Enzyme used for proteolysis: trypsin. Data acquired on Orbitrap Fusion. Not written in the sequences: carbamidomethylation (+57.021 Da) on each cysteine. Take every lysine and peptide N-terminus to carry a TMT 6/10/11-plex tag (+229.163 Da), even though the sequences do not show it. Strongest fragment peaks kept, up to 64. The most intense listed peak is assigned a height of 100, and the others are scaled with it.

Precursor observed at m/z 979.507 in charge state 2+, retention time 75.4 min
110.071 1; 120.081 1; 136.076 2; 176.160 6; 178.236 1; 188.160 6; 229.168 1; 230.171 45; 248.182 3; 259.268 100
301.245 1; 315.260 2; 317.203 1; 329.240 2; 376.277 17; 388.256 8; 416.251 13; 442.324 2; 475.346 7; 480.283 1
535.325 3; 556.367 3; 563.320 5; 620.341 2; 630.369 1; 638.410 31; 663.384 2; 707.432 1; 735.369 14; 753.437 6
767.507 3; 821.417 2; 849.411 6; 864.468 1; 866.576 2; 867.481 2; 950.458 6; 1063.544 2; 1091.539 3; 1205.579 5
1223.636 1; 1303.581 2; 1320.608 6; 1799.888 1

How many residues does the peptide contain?
Peptide length = 12 residues.

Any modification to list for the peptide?
Reportable modification: yes; deamidation on N9.

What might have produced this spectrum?
WFGDNELNN(deam)YVK (confidence 99%)

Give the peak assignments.
| m/z | ion |
|---|---|
| 120.08 | imm(F) |
| 136.08 | imm(Y) |
| 230.17 | intact tag |
| 376.28 | y1 |
| 388.26 | a1 |
| 416.25 | b1 |
| 475.35 | y2 |
| 535.33 | a2 |
| 563.32 | b2 |
| 620.34 | b3 |
| 638.41 | y3 |
| 735.37 | b4 |
| 753.44 | y4 |
| 821.42 | a5 |
| 849.41 | b5 |
| 867.48 | y5 |
| 1063.54 | a7 |
| 1091.54 | b7 |
| 1205.58 | b8 |
| 1303.58 | b9-NH3 |
| 1320.61 | b9 |

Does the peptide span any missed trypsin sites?
Zero.

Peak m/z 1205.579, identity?
The m/z 1205.579 peak is b8, meaning the first 8 residues (WFGDNELN), charge 1+.